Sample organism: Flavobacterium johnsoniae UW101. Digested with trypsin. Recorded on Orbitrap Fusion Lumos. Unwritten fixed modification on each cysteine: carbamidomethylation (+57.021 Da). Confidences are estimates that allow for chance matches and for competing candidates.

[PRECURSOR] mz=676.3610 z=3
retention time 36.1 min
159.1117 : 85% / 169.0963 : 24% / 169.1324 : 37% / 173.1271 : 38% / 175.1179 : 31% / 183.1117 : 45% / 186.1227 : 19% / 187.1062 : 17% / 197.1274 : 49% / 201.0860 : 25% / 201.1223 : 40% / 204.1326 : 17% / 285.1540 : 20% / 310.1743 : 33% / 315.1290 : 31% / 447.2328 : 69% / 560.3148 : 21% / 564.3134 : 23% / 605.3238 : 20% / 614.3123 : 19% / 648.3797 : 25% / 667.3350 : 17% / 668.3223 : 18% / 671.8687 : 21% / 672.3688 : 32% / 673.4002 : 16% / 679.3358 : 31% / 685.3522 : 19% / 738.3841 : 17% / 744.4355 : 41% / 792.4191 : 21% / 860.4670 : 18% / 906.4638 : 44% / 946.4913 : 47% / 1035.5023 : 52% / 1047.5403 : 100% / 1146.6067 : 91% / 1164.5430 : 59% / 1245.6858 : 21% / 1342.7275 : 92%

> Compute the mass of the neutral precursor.
Evaluating 3 × (m/z − 1.00728) gives 2026.061 Da.

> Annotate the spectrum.
1047.5403: y_9
1342.7275: y_12
1146.6067: y_10
447.2328: y_3
197.1274: int PV
946.4913: y_8
183.1117: b_2-H2O
744.4355: y_6
201.1223: b_2
173.1271: a_2
169.1324: int PV-CO
310.1743: y_2
672.3688: y_12^2 13C
315.1290: int AEN
201.0860: int AE
169.0963: int AP
560.3148: y_4
1245.6858: y_11
671.8687: y_12^2
285.1540: int NVA
685.3522: b_7
614.3123: b_6
668.3223: b_7-NH3
667.3350: b_7-H2O
673.4002: y_5

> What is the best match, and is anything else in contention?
{"LSAENVAPVVTSDALLHYK": "secure"}

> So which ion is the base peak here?
At m/z 1047.5403 the ion is y_9, which denotes the last 9 residues (TSDALLHYK), charge 1+.